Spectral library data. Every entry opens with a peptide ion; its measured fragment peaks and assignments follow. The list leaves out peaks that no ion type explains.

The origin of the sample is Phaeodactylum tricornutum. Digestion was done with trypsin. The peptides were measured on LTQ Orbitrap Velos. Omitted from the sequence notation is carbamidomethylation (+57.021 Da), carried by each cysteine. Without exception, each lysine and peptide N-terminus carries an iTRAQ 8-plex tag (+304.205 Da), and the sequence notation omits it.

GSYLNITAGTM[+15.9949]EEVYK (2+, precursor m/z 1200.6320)
136.075 170 Y immonium
228.134 51 int(LN)
305.208 113 intact tag
362.231 259 b1
421.266 161 a2
431.251 154 b2-H2O
449.263 425 b2
451.315 384 y1
584.329 364 a3
594.315 99 b3-H2O
612.325 565 b3
614.379 307 y2
697.415 165 a4
713.452 119 y3
725.408 378 b4
811.455 82 a5
821.441 50 b5-H2O
839.453 999 b5
842.495 49 y4
952.534 345 b6
971.516 51 y5
1035.568 112 b7-H2O
1053.583 157 b7
1106.615 77 b8-H2O
1124.615 117 b8
1181.632 62 b9
1282.685 52 b10
Estimated confidence: 99%